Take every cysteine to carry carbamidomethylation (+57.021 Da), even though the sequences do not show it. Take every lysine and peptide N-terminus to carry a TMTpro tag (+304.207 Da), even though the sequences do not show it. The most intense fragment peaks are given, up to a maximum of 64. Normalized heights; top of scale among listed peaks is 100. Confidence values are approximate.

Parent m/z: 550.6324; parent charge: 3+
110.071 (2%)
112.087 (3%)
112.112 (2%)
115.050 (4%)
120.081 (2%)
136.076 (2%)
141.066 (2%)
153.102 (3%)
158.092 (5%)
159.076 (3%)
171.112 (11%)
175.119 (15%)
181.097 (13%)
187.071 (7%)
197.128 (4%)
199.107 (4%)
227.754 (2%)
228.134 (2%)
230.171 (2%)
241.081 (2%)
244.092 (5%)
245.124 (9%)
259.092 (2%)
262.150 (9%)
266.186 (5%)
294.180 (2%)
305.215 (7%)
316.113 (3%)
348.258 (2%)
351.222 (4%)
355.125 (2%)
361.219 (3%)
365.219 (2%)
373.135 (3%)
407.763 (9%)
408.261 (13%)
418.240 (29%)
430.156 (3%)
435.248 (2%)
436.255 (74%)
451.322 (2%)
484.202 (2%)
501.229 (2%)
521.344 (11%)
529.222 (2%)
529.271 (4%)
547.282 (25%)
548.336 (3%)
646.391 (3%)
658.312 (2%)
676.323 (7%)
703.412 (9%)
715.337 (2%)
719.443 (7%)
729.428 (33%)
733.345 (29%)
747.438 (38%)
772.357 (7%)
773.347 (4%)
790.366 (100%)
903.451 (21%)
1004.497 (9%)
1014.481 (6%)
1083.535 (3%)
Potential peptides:
- MLPTLGGEEGVSR: 0.99
PTMs: only the fixed ones; Elemental formula: C64[13C]7H121N17[15N]2O23S; Intensity explained: 87%; Taxon: Homo sapiens
Marked peaks: 112.087 [R-NH3 immonium]; 115.050 [internal-GG]; 158.092 [y1-NH3]; 159.076 [internal-GE-CO]; 171.112 [internal-LG]; 175.119 [y1]; 181.097 [internal-PT-H2O]; 187.071 [internal-GE]; 199.107 [internal-PT]; 228.134 [internal-LGG]; 241.081 [internal-EE-H2O]; 244.092 [internal-GGE]; 245.124 [y2-NH3]; 259.092 [internal-EE]; 262.150 [y2]; 305.215 [whole tag]; 316.113 [internal-GEE]; 361.219 [y3]; 373.135 [internal-GGEE]; 408.261 [a1]; 418.240 [y4]; 436.255 [b1]; 521.344 [a2]; 529.271 [y5-H2O]; 547.282 [y5]; 646.391 [b3]; 658.312 [y6-H2O]; 676.323 [y6]; 715.337 [y7-H2O]; 719.443 [a4]; 729.428 [b4-H2O]; 733.345 [y7]; 747.438 [b4]; 772.357 [y8-H2O]; 773.347 [y8-NH3]; 790.366 [y8]; 903.451 [y9]; 1004.497 [y10]; 1083.535 [y11-H2O]

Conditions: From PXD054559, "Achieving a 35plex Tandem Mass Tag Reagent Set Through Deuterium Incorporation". The sample was sourced from Homo sapiens. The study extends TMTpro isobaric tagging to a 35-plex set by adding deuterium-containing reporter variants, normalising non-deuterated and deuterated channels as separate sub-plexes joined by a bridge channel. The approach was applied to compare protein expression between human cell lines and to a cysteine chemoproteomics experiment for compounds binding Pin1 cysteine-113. Sample conditions: material: cells. The peptides result from digestion with trypsin. The experiment used HCD for fragmentation.